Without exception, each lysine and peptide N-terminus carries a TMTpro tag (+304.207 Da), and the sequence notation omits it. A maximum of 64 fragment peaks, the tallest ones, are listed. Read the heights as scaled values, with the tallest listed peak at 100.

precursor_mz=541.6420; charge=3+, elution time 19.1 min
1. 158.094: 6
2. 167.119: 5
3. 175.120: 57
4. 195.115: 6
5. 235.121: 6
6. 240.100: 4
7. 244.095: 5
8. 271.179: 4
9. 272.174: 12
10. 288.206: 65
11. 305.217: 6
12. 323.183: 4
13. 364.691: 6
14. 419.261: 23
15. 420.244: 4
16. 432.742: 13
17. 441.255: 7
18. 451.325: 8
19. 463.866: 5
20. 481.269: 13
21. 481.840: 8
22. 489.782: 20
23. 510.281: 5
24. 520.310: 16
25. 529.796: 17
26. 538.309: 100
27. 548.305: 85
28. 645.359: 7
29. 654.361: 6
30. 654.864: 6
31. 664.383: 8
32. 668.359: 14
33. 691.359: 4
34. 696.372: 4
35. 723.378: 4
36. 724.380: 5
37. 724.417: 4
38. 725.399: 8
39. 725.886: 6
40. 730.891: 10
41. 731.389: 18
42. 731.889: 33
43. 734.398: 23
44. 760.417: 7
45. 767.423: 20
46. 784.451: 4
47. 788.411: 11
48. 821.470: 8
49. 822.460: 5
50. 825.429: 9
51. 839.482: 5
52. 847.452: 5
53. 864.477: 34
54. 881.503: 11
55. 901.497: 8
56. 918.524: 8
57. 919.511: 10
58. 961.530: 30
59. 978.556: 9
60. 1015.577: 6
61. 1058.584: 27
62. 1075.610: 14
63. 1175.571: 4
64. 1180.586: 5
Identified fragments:
* 175.120 = y1
* 288.206 = y2
* 784.451 = y6
* 881.503 = y7
* 441.255 = y7^2+
* 978.556 = y8
* 489.782 = y8^2+
* 1075.610 = y9
* 538.309 = y9^2+
* 419.261 = b1
* 548.305 = b2
* 645.359 = b3
* 668.359 = b9^2+
* 158.094 = y1-NH3
* 271.179 = y2-NH3
* 767.423 = y6-NH3
* 864.477 = y7-NH3
* 432.742 = y7-NH3^2+
* 961.530 = y8-NH3
* 481.269 = y8-NH3^2+
* 1058.584 = y9-NH3
* 529.796 = y9-NH3^2+
* 520.310 = a2
* 167.119 = PP-CO internal
* 195.115 = PP internal
* 244.095 = NE internal
* 691.359 = PPPRNE internal
* 305.217 = tag ion
Sequence: NEPPPPRNELR
Conf.: 0.99
Modified residues: only the fixed ones; Chemical formula: C64[13C]7H116N20[15N]2O21; Calculated monoisotopic mass: 1621.8861 Da; Precursor error: +11.1 ppm; Intensity explained: 69%; Organism: Mus musculus

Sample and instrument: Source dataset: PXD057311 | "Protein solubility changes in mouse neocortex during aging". organism=Mus musculus. Sample details: run type: fraction series; material: neocortex; fraction: basic pH fraction 30. Protein cleavage by trypsin. Acquired on Orbitrap Exploris 480 with HCD.